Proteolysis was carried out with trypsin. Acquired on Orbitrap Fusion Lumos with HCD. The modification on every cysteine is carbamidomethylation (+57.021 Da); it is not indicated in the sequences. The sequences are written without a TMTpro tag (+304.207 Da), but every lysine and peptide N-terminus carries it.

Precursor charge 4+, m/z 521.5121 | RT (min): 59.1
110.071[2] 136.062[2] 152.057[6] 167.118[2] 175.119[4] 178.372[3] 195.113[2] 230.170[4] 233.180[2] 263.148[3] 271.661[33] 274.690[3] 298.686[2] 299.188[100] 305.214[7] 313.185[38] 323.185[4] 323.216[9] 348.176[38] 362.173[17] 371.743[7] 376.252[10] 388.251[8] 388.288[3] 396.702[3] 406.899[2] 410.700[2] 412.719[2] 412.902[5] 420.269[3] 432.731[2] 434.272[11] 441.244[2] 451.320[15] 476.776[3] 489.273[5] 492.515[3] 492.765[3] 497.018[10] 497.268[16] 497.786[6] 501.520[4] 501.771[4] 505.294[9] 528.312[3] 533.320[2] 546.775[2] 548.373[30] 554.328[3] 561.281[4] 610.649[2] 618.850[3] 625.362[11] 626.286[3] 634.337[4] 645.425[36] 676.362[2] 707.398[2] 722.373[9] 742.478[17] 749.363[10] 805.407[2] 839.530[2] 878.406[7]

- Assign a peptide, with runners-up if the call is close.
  {"AEEDEILNRS[Phospho]PRNR": "near certain"}

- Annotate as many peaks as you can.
  175.119: y1, 263.148: y4-NH3²⁺, 271.661: y4²⁺, 305.214: whole tag, 376.252: b1, 441.244: y7-H3PO4²⁺, 497.018: precursor-H3PO4⁴⁺, 497.268: precursor-H3PO4⁴⁺ iso1, 497.786: y8-H3PO4²⁺, 505.294: b2, 546.775: y8²⁺, 554.328: y9-H3PO4²⁺, 618.850: y10-H3PO4²⁺, 634.337: b3, 676.362: y11-H3PO4²⁺, 722.373: b10-H3PO4²⁺, 749.363: b4, 805.407: y13-H3PO4²⁺, 878.406: b5

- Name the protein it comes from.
  Calnexin (Canx, P35564), residues 573 to 586.

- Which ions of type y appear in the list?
  y1, y4 and y8.

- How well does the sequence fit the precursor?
  The error is +0.6 ppm, given a calculated m/z of 521.5118.